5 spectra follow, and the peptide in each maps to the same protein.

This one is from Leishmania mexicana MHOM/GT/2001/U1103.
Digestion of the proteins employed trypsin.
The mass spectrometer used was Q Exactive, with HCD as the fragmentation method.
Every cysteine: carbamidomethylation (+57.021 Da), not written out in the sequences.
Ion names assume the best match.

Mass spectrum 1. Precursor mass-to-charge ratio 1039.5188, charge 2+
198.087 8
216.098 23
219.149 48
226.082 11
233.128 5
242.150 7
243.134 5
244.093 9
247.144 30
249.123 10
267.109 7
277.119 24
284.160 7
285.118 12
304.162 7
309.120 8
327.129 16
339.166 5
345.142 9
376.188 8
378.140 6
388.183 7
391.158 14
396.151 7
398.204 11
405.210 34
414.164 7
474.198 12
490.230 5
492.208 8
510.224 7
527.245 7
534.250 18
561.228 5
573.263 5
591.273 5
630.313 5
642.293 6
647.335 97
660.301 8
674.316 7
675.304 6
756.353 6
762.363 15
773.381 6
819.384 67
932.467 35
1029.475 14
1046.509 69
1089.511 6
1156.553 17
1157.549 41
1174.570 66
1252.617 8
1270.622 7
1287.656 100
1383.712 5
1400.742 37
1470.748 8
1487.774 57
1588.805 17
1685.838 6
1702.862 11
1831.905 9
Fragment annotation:
  1287.656 y11
  647.335 y5
  1046.509 y9
  819.384 y7
  1174.570 y10
  1487.774 y13
  219.149 a2
  1157.549 y10-17
  1400.742 y12
  932.467 y8
  405.210 y3
  247.144 b2
  277.119 int(FE)
  216.098 int(NT)
  534.250 y4
  1588.805 y14
  1156.553 y10-18
  327.129 int(ENT-18)
  762.363 y6
  1029.475 y9-17
  1702.862 y15
  226.082 int(EN-18)
  249.123 int(FE-28)
  345.142 int(ENT)
  244.093 int(EN)
  1831.905 y16
  492.208 int(FENT)
  376.188 b3
  198.087 int(NT-18)
  660.301 b6-18
  1470.748 y13-17
  242.150 int(LQ)
  304.162 y2
  388.183 y3-17
  1270.622 y11-17
  1685.838 y15-17
  773.381 b7-18
  630.313 y5-17
  243.134 int(LE)
  490.230 b4
  591.273 b5
  1383.712 y12-17
  573.263 b5-18
Best candidate: VFENTSLLQNLGDLETER
Conf.: probable

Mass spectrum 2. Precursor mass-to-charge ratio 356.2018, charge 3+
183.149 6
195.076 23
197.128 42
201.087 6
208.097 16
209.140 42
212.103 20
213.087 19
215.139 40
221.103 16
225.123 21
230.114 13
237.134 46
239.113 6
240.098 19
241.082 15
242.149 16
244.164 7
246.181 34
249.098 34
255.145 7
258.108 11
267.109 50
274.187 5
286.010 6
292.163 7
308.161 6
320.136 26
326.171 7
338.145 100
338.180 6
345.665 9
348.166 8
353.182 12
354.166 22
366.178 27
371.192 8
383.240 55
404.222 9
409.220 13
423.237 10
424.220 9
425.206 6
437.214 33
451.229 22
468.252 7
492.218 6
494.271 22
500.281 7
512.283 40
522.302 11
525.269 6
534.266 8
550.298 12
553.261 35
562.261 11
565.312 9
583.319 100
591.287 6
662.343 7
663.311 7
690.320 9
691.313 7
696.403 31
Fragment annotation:
  583.319 y5
  338.145 int(AEH)
  383.240 y3
  512.283 y4
  246.181 y2
  437.214 int(AEHV)
  696.403 y6
  366.178 int(EHV)
  320.136 int(AEH-18)
  354.166 b3-17
  451.229 int(LAEH)
  494.271 y4-18
  225.123 b2-17
  242.149 b2
  353.182 b3-18
  565.312 y5-18
  404.222 y7-18^2
  348.166 int(EHV-18)
  371.192 b3
  292.163 y5^2
  468.252 y8-18^2
Best candidate: LQELAEHVK
Conf.: secure

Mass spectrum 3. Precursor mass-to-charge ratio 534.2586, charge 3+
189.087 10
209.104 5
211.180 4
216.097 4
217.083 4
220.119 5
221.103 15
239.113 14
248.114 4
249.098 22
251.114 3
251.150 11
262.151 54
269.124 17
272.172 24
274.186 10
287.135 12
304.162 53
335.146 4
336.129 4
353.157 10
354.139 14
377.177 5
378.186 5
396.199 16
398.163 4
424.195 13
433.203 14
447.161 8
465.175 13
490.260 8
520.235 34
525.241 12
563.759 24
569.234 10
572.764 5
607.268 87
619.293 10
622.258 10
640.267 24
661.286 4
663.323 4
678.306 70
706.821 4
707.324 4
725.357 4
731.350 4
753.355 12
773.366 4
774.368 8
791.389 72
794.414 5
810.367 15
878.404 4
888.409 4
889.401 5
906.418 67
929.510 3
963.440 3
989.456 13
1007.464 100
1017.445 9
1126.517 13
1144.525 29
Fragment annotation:
  1007.464 y9
  607.268 y5
  791.389 y7
  678.306 y6
  906.418 y8
  304.162 y2
  520.235 y4
  1144.525 y10
  563.759 y10-18^2
  396.199 y7^2
  810.367 b8
  221.103 int(HT-18)
  354.139 int(HTD)
  239.113 int(HT)
  433.203 y3
  989.456 y9-18
  1126.517 y10-18
  424.195 int(ASQH)
  287.135 y2-17
  189.087 int(TD-28)
  353.157 int(SQH)
  774.368 y7-17
  572.764 y10^2
  335.146 int(SQH-18)
  336.129 int(HTD-18)
  707.324 y13-18^2+i
  706.821 y13-18^2
  888.409 y8-18
  216.097 int(SQ)
  217.083 int(TD)
Best candidate: GIASQHTDLASSEER
Conf.: secure

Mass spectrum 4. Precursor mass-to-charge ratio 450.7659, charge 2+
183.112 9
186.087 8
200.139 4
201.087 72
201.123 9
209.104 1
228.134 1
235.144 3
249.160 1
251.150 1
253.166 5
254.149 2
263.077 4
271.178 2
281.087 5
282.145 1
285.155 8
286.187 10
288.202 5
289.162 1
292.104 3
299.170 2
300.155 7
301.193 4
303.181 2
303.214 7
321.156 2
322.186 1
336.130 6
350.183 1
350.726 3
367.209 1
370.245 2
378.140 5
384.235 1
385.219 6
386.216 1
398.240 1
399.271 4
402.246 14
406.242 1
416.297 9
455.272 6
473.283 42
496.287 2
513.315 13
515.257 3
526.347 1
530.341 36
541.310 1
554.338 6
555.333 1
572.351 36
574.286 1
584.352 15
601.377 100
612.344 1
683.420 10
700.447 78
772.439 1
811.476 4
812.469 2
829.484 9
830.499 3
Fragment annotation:
  601.377 y5
  700.447 y6
  201.087 b2
  530.341 y4
  584.352 y5-17
  513.315 y4-17
  683.420 y6-17
  286.187 y2-17
  416.297 y3
  829.484 y7
  186.087 int(AN)
  285.155 int(VAN)
  300.155 b3
  303.214 y2
  455.272 int(ANIR)
  200.139 int(NI-28)
  811.476 y7-18
  399.271 y3-17
  301.193 y5^2
  350.726 y6^2
  812.469 y7-17
  299.170 int(ANI)
  384.235 int(NIR)
  228.134 int(NI)
  406.242 y7-18^2
  282.145 b3-18
  398.240 int(VANI)
Best candidate: AEVANIRK
Conf.: secure

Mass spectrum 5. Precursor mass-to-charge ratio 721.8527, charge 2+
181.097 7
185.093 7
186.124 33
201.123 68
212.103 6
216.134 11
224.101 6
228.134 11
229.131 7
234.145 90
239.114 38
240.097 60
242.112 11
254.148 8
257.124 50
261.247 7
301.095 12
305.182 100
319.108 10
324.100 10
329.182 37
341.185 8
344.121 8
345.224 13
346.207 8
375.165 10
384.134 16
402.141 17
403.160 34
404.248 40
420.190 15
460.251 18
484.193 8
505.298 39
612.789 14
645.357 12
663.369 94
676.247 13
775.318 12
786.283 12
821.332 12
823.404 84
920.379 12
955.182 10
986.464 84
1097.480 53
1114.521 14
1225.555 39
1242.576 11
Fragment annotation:
  305.182 y3
  663.369 y7
  234.145 y2
  986.464 y9
  823.404 y8
  201.123 b2
  1097.480 y10-17
  257.124 int(QQ)
  404.248 y4
  505.298 y5
  1225.555 y11-17
  329.182 b3
  420.190 int(QQY)
  612.789 y11-18^2
  1114.521 y10
  301.095 int(CGT-18)
  645.357 y7-18
  1242.576 y11
  228.134 int(VQ)
  216.134 y2-18
  319.108 int(CGT)
  324.100 int(YC)
  229.131 int(QQ-28)
Best candidate: TVQQYCGTTVASK
Conf.: secure

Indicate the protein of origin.
Uncharacterized protein (LMXM_14_1430, E9APZ1).